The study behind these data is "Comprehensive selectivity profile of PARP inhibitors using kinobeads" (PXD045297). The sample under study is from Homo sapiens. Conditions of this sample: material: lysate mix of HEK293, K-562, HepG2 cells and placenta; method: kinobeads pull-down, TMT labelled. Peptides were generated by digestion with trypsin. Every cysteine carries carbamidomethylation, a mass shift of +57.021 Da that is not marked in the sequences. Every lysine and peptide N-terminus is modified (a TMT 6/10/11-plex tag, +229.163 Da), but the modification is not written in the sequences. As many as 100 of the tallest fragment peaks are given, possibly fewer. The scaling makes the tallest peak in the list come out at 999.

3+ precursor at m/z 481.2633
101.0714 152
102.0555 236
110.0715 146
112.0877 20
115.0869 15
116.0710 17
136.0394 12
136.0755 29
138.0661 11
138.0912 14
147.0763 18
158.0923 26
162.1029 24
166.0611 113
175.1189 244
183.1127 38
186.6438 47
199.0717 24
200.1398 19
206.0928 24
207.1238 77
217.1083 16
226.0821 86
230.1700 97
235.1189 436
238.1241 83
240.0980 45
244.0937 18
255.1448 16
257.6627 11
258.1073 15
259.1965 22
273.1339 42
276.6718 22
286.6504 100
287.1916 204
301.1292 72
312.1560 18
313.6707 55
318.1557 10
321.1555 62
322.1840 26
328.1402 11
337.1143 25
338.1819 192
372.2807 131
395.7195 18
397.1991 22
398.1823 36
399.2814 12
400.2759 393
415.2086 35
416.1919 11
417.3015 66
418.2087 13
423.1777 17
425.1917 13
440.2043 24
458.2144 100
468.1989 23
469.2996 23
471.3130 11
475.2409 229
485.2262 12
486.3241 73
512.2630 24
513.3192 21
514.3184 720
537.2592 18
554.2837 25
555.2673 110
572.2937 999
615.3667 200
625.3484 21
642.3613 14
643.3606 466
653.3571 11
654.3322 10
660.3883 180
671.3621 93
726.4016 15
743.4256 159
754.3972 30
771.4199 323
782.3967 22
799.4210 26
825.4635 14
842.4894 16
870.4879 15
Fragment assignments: y_1 = 175.1189, y_2 = 338.1819, y_3 = 475.2409, y_3^2 = 238.1241, y_4 = 572.2937, y_4^2 = 286.6504, y_5 = 671.3621, y_6 = 799.4210, b_1 = 287.1916, b_2 = 400.2759, b_3 = 514.3184, b_4 = 643.3606, b_5 = 771.4199, b_6 = 870.4879, y_1-NH3 = 158.0923, y_2-NH3 = 321.1555, y_3-NH3 = 458.2144, y_4-H2O = 554.2837, y_4-NH3 = 555.2673, y_5-NH3 = 654.3322, y_6-NH3 = 782.3967, b_4-H2O = 625.3484, b_5-NH3 = 754.3972, a_1 = 259.1965, a_2 = 372.2807, a_3 = 486.3241, a_4 = 615.3667, a_5 = 743.4256, a_6 = 842.4894, PH-CO internal = 207.1238, NE-H2O internal = 226.0821, PH internal = 235.1189, EQ-H2O internal = 240.0980, NE internal = 244.0937, EQ internal = 258.1073, HY-CO internal = 273.1339, HY internal = 301.1292, PHY internal = 398.1823, imm. Q = 101.0714, imm. E = 102.0555, imm. H = 110.0715, imm. R-NH3 = 112.0877, imm. Y = 136.0755, cleaved tag = 230.1700
First choice: GLNEQVPHYR (very high, 99%)
Molecular formula: C61[13C]4H101N18[15N]O18
Precursor error: +0.3 ppm
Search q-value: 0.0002
Neutral mass: 1440.768 Da
Termini: one end was not made by the enzyme
Stretches of unproven order: none